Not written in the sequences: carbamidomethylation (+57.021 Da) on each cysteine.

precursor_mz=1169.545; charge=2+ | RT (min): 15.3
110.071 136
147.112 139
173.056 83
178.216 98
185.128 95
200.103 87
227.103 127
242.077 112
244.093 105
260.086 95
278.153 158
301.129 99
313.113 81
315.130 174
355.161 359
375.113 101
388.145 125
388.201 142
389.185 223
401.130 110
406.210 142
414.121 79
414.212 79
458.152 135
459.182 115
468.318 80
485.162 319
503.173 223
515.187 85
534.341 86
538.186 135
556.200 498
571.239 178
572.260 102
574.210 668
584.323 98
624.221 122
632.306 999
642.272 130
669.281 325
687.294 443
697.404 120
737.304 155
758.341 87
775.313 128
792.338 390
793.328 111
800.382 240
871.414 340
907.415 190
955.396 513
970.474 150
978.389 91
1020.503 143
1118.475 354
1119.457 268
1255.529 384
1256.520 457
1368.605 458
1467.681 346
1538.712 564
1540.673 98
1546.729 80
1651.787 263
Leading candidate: DGSDGAALLAVIHYYCPEQMK
Estimated confidence: high
PTMs: only the fixed ones
Formula: C102H156N26O33S2
Intensity explained: 76%
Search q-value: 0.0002
Observed mass: 2337.075 Da
Order taken from the database: D1-G2, G5-A6, P17-E18
Peak labels:
m/z 110.071: imm. H
m/z 147.112: y1
m/z 173.056: b2
m/z 185.128: int AL
m/z 200.103: int GAA
m/z 227.103: int PE
m/z 242.077: b3-H2O
m/z 244.093: int DGA
m/z 260.086: b3
m/z 278.153: y2
m/z 301.129: int HY
m/z 315.130: int DGAA
m/z 355.161: int PEQ
m/z 375.113: b4
m/z 388.201: y3-H2O
m/z 389.185: y3-NH3
m/z 406.210: y3
m/z 414.121: b5-H2O
m/z 414.212: int IHY
m/z 485.162: b6-H2O
m/z 503.173: b6
m/z 556.200: b7-H2O
m/z 574.210: b7
m/z 624.221: int HYYC
m/z 632.306: y5
m/z 669.281: b8-H2O
m/z 687.294: b8
m/z 775.313: y6-NH3
m/z 792.338: y6
m/z 800.382: b9
m/z 871.414: b10
m/z 955.396: y7
m/z 970.474: b11
m/z 1118.475: y8
m/z 1255.529: y9
m/z 1368.605: y10
m/z 1467.681: y11
m/z 1538.712: y12
m/z 1546.729: b15
m/z 1651.787: y13

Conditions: enzyme=trypsin. MS/MS acquired on Orbitrap Fusion Lumos.